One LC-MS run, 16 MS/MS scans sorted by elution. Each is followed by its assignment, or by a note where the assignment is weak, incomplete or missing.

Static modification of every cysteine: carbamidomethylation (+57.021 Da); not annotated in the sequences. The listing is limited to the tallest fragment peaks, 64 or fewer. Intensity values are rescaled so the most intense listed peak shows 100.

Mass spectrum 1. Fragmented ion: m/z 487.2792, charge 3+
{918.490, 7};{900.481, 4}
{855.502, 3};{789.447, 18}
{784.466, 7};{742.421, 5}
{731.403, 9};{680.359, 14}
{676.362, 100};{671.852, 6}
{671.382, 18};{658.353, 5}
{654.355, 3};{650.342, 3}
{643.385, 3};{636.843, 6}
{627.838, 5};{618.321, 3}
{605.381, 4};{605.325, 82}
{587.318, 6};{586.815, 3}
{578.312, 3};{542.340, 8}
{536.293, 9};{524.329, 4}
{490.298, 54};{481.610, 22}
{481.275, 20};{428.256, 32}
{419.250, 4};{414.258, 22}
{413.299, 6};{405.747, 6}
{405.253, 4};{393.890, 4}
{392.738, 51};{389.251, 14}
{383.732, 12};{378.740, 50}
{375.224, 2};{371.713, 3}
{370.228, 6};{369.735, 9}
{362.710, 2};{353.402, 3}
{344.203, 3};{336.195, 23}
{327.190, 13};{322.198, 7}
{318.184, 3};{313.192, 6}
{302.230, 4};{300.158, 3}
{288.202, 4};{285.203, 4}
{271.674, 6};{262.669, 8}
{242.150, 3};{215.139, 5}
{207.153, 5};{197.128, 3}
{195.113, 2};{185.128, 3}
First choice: no peptide assigned

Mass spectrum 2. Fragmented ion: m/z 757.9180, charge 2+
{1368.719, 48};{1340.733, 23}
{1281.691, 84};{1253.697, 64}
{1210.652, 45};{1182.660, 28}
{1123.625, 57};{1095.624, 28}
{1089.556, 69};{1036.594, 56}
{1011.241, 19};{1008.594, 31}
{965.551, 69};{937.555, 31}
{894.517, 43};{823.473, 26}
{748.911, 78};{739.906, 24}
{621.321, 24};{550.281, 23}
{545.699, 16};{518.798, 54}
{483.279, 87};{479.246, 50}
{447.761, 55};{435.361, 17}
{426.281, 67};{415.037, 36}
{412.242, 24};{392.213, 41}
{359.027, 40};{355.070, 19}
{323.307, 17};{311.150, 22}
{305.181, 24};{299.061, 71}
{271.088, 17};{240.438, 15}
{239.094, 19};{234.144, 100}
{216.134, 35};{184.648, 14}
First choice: no confident match

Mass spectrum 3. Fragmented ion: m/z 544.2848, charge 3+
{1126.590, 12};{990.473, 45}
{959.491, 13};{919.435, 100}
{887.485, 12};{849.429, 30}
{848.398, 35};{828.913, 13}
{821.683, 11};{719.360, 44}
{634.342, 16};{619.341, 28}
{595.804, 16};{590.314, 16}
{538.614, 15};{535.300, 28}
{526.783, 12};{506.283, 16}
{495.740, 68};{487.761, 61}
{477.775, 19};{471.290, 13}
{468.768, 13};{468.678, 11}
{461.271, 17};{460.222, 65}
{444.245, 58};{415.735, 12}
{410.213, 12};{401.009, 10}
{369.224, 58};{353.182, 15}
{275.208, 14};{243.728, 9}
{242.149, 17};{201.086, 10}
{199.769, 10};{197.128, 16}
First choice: QLQAAAAQTEAASDKK - strong
Formula: C67H115N21O26
Calculated mass: 1629.8322 Da
Backbone bonds with an ion: 5 of 15
Protein: ferric-chelate reductase (NADPH) (CTHT_0012360, G0S151)
Protein positions: 712-727
Organism: Chaetomium thermophilum
Matched peaks:
mz,ion
275.208,y2
619.341,y6
849.429,y8
595.804,y12++
242.149,b2
353.182,b3-NH3
538.614,p-NH3+++

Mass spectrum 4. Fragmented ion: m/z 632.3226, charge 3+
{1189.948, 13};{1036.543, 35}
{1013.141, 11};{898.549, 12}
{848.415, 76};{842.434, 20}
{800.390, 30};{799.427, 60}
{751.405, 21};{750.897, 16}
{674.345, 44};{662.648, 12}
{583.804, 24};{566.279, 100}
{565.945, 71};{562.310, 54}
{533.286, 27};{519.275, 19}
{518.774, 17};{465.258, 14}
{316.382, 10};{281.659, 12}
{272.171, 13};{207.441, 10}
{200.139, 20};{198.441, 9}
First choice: no peptide assigned

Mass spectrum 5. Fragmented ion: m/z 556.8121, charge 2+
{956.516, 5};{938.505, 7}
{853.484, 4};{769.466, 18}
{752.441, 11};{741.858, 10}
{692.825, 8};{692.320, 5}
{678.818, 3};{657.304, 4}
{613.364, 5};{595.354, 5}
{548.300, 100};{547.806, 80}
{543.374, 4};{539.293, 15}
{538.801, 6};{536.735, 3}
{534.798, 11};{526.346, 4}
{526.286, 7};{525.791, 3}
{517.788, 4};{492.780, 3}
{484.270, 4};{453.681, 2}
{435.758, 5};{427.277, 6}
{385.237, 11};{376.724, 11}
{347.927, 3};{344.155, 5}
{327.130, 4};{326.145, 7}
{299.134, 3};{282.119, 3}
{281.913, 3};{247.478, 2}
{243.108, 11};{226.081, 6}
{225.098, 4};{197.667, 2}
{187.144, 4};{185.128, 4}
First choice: QNTPEVIRR - strong
Formula: C46H81N17O15
Calculated mass: 1111.6098 Da
Backbone bonds with an ion: 5 of 8
Protein: Uncharacterized protein (CTHT_0007790, G0RYT1)
Protein positions: 68-76
Organism: Chaetomium thermophilum
Matched peaks:
mz,ion
543.374,y4
769.466,y6
385.237,y6++
435.758,y7++
492.780,y8++
243.108,b2
344.155,b3
938.505,b8
427.277,y3-NH3
526.346,y4-NH3
752.441,y6-NH3
376.724,y6-NH3++
853.484,y7-NH3
484.270,y8-NH3++
225.098,b2-H2O
226.081,b2-NH3
326.145,b3-H2O
327.130,b3-NH3
547.806,p-H2O++
548.300,p-NH3++
595.354,int. PEVIR

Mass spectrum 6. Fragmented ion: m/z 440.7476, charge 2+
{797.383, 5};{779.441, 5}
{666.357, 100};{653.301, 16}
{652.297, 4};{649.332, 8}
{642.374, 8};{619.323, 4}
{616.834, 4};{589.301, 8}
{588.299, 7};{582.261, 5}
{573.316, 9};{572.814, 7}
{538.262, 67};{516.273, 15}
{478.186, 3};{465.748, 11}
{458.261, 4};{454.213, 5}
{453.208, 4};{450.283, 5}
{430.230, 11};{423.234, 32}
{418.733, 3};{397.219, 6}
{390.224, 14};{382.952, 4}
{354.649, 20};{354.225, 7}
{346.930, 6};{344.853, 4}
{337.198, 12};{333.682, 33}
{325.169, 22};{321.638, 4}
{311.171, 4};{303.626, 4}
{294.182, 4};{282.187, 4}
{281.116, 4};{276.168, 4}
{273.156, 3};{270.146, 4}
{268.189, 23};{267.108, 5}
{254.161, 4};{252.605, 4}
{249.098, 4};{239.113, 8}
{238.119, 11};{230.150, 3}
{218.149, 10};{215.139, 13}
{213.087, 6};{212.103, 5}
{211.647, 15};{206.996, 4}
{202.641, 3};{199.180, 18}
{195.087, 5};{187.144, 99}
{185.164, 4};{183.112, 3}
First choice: TLKDFTR - strong
Formula: C39H65N11O12
Calculated mass: 879.4814 Da
Backbone bonds with an ion: 5 of 6
Protein: 3-hydroxy-3-methylglutaryl coenzyme A reductase (CTHT_0055290, G0SBZ0)
Protein positions: 748-754
Organism: Chaetomium thermophilum
Matched peaks:
mz,ion
276.168,y2
423.234,y3
538.262,y4
666.357,y5
333.682,y5++
779.441,y6
390.224,y6++
215.139,b2
458.261,b4
649.332,y5-NH3
325.169,y5-NH3++
588.299,b5-NH3
187.144,a2

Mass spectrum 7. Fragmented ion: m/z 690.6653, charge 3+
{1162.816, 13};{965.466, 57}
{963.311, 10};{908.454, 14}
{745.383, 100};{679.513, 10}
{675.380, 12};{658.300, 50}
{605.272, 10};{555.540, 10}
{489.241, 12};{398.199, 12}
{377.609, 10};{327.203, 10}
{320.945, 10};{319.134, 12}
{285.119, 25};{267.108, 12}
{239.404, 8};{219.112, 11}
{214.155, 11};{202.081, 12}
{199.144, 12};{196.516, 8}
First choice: none found

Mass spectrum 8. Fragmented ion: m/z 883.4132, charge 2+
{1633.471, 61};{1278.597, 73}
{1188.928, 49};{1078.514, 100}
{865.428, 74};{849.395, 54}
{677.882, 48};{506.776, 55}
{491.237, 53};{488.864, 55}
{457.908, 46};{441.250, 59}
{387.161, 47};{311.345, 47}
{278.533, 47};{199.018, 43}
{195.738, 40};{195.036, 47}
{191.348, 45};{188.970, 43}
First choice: VSATEAETQNLMMANR - strong
Formula: C70H120N22O27S2
Calculated mass: 1764.8135 Da
Backbone bonds with an ion: 4 of 15
Protein: Uncharacterized protein (CTHT_0033260, G0S5K3)
Protein positions: 603-618
Organism: Chaetomium thermophilum
Matched peaks:
mz,ion
491.237,y4
849.395,y7
1078.514,y9
1278.597,y11

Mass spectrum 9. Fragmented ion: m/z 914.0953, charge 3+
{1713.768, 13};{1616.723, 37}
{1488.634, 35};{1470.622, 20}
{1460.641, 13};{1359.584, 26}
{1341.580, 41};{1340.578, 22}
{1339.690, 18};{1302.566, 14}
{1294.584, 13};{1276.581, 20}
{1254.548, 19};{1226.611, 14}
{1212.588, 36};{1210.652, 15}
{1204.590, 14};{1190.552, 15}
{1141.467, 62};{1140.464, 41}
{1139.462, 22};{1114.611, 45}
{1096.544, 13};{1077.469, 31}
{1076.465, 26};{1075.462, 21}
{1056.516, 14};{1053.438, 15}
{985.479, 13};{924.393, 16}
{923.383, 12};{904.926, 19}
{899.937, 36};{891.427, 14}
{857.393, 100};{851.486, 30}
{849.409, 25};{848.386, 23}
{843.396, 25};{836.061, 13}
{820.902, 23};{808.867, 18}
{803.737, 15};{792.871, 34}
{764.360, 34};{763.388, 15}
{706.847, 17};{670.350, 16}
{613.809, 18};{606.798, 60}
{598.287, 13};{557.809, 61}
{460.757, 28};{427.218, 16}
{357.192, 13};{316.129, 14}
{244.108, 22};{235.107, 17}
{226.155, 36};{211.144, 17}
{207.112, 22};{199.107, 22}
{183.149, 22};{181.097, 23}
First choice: unidentified

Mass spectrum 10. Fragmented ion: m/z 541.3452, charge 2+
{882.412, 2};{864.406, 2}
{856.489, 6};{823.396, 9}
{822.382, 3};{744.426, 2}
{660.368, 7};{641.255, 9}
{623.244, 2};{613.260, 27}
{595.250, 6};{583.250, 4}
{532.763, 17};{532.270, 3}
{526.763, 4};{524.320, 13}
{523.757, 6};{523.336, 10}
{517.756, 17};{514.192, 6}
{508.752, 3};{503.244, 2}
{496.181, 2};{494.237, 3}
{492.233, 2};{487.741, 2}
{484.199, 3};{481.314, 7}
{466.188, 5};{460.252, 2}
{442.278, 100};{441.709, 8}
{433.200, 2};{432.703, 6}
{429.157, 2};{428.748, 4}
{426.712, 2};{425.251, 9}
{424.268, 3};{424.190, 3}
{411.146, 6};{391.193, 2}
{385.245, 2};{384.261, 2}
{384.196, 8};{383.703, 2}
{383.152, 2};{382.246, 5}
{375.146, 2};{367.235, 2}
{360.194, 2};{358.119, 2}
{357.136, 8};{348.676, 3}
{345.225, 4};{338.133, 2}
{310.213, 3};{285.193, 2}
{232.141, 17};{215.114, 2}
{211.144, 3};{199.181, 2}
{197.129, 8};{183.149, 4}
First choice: no reliable match

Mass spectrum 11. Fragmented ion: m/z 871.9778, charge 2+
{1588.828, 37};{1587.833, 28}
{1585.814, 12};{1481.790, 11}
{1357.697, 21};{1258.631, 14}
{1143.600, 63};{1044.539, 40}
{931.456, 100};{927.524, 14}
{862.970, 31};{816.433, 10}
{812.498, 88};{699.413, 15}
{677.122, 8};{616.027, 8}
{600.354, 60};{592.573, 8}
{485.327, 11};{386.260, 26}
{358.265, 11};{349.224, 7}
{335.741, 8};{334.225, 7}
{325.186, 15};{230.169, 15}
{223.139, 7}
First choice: LLMEIVEGIVEGERR - very weak
Matched peaks:
mz,ion
1044.539,y9
1143.600,y10
600.354,b5
699.413,b6
862.970,p-H2O++

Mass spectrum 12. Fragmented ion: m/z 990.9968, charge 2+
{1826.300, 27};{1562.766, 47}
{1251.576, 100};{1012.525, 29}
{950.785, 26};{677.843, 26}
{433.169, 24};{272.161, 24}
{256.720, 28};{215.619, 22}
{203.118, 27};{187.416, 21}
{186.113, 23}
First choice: TAVFPLTPMTSSYGPGQAR - weak
Matched peaks:
mz,ion
1251.576,y12
1562.766,y15
272.161,b3

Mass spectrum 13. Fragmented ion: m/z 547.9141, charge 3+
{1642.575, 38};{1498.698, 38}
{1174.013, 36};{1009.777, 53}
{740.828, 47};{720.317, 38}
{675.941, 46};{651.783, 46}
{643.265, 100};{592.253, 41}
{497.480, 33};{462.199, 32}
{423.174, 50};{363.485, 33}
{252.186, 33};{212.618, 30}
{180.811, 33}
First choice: unidentified

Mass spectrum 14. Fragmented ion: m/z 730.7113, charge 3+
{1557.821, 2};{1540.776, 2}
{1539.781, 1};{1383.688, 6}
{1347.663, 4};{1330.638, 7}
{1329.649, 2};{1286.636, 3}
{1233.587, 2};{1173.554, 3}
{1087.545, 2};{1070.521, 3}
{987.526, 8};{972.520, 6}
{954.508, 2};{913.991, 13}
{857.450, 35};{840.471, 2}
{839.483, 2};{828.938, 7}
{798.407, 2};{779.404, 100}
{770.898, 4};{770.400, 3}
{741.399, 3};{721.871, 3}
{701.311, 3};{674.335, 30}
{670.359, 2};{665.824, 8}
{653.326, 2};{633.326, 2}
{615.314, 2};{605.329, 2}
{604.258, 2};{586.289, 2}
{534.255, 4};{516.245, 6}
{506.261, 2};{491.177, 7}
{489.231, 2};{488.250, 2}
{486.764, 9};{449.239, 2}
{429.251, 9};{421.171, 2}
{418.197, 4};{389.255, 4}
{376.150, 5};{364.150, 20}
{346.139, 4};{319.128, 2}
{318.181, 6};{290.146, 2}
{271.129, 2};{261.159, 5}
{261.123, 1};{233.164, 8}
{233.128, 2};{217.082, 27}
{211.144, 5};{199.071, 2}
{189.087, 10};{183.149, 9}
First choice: no reliable match

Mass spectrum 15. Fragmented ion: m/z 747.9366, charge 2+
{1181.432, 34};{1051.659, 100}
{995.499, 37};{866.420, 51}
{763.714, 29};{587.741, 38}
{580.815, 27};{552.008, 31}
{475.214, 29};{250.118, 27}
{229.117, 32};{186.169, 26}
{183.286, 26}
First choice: VESQPGILGLLNVR - weak
Matched peaks:
mz,ion
1051.659,y10
229.117,b2

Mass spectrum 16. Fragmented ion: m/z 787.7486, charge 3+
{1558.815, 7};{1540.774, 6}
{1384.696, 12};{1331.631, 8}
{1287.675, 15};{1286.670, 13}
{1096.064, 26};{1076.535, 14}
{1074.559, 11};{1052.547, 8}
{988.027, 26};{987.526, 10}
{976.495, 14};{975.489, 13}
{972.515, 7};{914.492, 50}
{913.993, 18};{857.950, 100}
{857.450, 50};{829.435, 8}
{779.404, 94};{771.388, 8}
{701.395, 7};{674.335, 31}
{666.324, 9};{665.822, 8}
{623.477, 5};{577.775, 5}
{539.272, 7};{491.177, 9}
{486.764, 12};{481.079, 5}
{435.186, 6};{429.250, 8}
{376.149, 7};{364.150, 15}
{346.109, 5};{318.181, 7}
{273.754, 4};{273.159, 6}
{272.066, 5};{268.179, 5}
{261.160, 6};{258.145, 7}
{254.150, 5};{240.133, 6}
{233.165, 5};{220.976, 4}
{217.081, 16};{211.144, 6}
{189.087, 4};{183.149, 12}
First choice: unidentified

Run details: Sampled organism(s): Thermochaetoides thermophila. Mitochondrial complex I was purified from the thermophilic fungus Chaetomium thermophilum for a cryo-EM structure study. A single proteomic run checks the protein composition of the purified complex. Recorded for this sample: material: purified mitochondrial complex I. Enzymatic digestion was performed using trypsin. For these measurements the instrument was Orbitrap Fusion Lumos and fragmentation was done by HCD.